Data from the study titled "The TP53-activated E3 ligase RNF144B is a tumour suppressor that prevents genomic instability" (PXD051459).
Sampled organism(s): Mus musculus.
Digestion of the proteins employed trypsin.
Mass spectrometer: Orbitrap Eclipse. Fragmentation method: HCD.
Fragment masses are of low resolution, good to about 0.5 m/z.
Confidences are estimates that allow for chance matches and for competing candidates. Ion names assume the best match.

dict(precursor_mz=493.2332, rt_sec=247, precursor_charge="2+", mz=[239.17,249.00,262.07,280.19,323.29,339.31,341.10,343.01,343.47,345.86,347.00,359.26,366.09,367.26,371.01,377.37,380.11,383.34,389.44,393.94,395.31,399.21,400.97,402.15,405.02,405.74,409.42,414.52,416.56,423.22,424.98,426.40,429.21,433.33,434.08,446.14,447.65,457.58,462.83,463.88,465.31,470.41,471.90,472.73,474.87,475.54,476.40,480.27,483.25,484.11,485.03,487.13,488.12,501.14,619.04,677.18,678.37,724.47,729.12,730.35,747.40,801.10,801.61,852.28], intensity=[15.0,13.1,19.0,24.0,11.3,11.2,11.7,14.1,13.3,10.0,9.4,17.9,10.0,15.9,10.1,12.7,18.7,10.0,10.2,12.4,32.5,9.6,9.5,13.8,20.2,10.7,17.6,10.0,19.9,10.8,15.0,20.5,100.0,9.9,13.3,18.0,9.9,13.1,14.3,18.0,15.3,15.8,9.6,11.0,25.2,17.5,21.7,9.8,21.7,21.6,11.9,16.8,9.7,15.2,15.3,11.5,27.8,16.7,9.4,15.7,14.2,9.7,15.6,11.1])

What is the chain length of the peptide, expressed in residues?
8 residues long.

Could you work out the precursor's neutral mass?
984.452 Da, i.e. (m/z − 1.00728) × 2.

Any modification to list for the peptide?
None.

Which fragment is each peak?
262.07 [y2+], 724.47 [b6+], 367.26 [b3+], 239.17 [b2+], 747.40 [y6+], 339.31 [a3+], 480.27 [b4+]

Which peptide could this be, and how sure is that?
THQLEDDK - 95%

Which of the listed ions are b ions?
b2, b3, b4 and b6.